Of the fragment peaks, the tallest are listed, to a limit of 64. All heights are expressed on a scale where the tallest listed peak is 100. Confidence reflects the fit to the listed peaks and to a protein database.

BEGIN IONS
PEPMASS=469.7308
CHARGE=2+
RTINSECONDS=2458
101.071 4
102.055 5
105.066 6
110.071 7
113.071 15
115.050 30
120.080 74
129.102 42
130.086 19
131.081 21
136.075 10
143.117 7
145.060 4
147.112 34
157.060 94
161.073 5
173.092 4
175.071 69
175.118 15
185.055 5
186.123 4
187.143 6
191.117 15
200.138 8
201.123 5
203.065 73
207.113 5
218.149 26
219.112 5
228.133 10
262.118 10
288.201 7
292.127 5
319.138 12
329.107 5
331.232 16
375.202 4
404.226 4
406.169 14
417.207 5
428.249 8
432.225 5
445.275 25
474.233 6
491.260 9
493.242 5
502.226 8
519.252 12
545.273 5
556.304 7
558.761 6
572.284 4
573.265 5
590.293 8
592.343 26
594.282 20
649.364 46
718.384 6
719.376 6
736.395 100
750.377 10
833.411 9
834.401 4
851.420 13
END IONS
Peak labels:
mz,ion
147.112,y1+ +K
218.149,y2+ +A
331.232,y3+ +L
445.275,y4+ +N
592.343,y5+ +F
649.364,y6+ +G
736.395,y7+ +S
851.420,y8+ +D
203.065,b2+ +SD
129.102,y1-H2O+
130.086,y1-NH3+
200.138,y2-H2O+
201.123,y2-NH3+
428.249,y4-NH3+
718.384,y7-H2O+
833.411,y8-H2O+
834.401,y8-NH3+
417.207,y8-H2O++
185.055,b2-H2O+
329.107,b4-H2O+
175.071,a2+
145.060,int SG
228.133,int NL
262.118,int FN
292.127,int SGF
319.138,int GFN
375.202,int FNL
406.169,int SGFN
432.225,int GFNL
120.080,imm(F)
Putative peptide: SDSGFNLAK 99%
Modified residues: none
Monoisotopic mass: 937.4505 Da
Error: -3.7 ppm
Backbone bonds with an ion: 8 of 8
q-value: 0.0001
Protein: Tol-Pal system protein TolB (tolB, Q9KR11)
Organism: Vibrio cholerae
Observed mass: 937.447 Da

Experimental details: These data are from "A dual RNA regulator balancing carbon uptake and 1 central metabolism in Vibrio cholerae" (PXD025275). The sample was taken from Vibrio cholerae O1 biovar El Tor str. N16961. Anti-FLAG co-immunoprecipitation from mid-log LB cultures; SP3 cleanup, reduction, alkylation, trypsin digestion; nanoLC on Acclaim PepMap C18 (50 cm) coupled to Q Exactive Plus; Proteome Discoverer SequestHT search. Recorded for this sample: material: cell lysate immunoprecipitate; genotype: wild type with SPA-tagged vcdP over-expression plasmid; treatment: anti-FLAG pull-down; medium: LB; time: mid-log phase. The protease here was trypsin. Fragmentation was carried out by HCD, with Q Exactive Plus as the instrument.